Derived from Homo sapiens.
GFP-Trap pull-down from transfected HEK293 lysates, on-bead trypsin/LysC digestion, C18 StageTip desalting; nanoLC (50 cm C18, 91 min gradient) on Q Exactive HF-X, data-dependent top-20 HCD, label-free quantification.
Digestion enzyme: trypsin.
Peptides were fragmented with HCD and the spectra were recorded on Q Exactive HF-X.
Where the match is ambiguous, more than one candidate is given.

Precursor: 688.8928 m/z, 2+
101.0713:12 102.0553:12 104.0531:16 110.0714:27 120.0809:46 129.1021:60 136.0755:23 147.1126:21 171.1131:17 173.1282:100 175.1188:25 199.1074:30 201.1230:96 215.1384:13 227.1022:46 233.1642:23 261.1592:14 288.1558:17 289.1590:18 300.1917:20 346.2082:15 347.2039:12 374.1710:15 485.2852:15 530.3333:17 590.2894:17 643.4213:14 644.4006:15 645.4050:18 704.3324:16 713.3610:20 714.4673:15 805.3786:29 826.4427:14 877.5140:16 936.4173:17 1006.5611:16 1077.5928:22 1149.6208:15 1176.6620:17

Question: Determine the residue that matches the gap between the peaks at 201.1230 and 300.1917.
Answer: Taking the difference yields 99.0687, in agreement with valine (V), residue mass 99.0684.

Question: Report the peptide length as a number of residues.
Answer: 13 residues long.

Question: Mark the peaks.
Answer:
147.11	y1
346.21	y3
530.33	y5
877.51	y8
1006.56	y9
1077.59	y10
1176.66	y11
201.12	b2
300.19	b3
129.10	y1-18
173.13	a2
101.07	imm(Q)
102.06	imm(E)
136.08	imm(Y)

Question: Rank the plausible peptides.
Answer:
#1 TVVAEYAIALAQK - 0.99

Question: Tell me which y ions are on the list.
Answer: y1, y3, y5, y8, y9, y10 and y11.

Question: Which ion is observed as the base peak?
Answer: The peak at m/z 173.1282 comes from a2, that is, the first 2 residues (TV), charge 1+, minus CO.

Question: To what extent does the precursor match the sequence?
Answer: The expected m/z is 688.8928, making the error -0.1 ppm.